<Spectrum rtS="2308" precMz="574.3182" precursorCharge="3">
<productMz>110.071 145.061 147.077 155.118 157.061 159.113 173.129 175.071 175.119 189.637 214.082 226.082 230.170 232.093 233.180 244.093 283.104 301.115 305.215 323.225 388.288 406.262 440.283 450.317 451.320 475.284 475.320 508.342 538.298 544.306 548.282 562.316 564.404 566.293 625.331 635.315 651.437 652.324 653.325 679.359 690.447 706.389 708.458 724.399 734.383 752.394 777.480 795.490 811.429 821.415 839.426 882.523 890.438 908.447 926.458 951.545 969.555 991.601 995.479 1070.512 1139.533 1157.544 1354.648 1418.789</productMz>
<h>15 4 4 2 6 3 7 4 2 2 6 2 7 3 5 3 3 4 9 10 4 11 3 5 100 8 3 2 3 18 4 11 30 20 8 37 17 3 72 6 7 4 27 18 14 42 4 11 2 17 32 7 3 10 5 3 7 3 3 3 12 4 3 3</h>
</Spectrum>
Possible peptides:
#1 [+304.2071]-TC[+57.0215]SVSSSGSIK[+304.2071] | 99%
PTMs: a TMTpro tag on the N-terminus, carbamidomethylation on C2 and a TMTpro tag on K11
Chemical formula: C59[13C]14H127N15[15N]4O25S
Theoretical neutral mass: 1719.9322 Da
Matched intensity: 79%
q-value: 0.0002
Residues the ladder does not order: none
Annotation:
| m/z | ion |
|---|---|
| 451.320 | y1 |
| 653.325 | b3 |
| 752.394 | b4 |
| 635.315 | b3-H2O |
| 839.426 | b5 |
| 564.404 | y2 |
| 708.458 | y4 |
| 566.293 | b2 |
| 724.399 | a4 |
| 651.437 | y3 |
| 821.415 | b5-H2O |
| 734.383 | b4-H2O |
| 1139.533 | b9-H2O |
| 795.490 | y5 |
| 406.262 | b1 |
| 908.447 | b6-H2O |
| 305.215 | cleaved tag |
| 625.331 | a3 |
| 969.555 | y7 |
| 882.523 | y6 |
| 690.447 | y4-H2O |
| 157.061 | internal SS-H2O |
| 214.082 | internal SSG-H2O |
| 926.458 | b6 |
| 175.071 | internal SS |
| 548.282 | b2-H2O |
| 777.480 | y5-H2O |
| 145.061 | internal SG |
| 1157.544 | b9 |
| 147.077 | internal SS-CO |
| 232.093 | internal SSG |
| 951.545 | y7-H2O |
| 538.298 | a2 |
| 995.479 | b7-H2O |
| 1070.512 | b8 |
| 811.429 | a5 |

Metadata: Material from Rattus norvegicus was analysed. Conditions of this sample: material: hippocampus; time: aged (70 weeks old at start); tmt mix: ethanol gavage and water gavage rats; fraction: 6. Protein digestion was performed with trypsin. MS used: Q Exactive HF.